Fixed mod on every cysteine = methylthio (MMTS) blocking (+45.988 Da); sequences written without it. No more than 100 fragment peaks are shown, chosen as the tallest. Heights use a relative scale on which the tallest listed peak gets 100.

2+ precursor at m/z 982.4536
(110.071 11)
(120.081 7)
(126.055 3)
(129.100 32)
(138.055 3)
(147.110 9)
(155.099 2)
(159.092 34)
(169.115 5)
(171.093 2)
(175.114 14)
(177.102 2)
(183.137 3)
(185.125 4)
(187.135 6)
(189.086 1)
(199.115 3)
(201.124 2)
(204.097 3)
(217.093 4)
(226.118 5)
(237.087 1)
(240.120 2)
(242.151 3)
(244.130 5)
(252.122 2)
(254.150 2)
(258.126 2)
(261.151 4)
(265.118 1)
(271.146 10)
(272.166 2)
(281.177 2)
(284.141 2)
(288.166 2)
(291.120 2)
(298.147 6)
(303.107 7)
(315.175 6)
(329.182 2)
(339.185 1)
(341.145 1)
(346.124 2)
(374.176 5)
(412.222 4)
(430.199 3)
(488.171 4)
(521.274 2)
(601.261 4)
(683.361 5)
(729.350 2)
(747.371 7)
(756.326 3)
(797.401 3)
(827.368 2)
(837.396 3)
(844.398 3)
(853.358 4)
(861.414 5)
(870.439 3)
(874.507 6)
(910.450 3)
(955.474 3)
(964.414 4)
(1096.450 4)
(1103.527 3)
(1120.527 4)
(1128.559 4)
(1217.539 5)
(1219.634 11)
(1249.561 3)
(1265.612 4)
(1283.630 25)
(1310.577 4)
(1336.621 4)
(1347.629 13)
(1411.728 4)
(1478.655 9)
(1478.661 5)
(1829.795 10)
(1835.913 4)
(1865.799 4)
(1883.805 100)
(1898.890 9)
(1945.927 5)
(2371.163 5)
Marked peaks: y1 +K 147.110, y2 +N 261.151, y4 +M[Oxidation]L 521.274, y6 +PE 747.371, y7 +N 861.414, y9 +EI 1103.527, y11 +PM[Oxidation] 1347.629, b2 +[Acetyl]-ME 303.107, b9 1217.539, y2-NH3 244.130, y6-H2O 729.350, y7-NH3 844.398, y11-CH4SO 1283.630, y12-CH4SO 1411.728, W immonium 159.092
Peptide matches:
1. [Acetyl]-MEWKPM[Oxidation]EINPEM[Oxidation]LNK - 99%
Modifications: acetylation on the N-terminus, oxidation on M6 and oxidation on M12 | Molecular formula: C85H134N20O27S3 | Theoretical neutral mass: 1962.8889 Da | Error: +1.9 ppm | Matched intensity: 23% | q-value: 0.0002 | Protein match: Ubiquitin carboxyl-terminal hydrolase (Uchl1, A0AAD8LV68) | Stretches of unproven order: M1-E2, W3-K4, P5-M6, E7-I8, P10-E11, M12-L13

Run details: The analysed material came from Acipenser baerii. Experimental condition: material: seminal plasma; treatment: LH-RH injection. Digestion was done with trypsin. Data were collected on Orbitrap Exploris 480.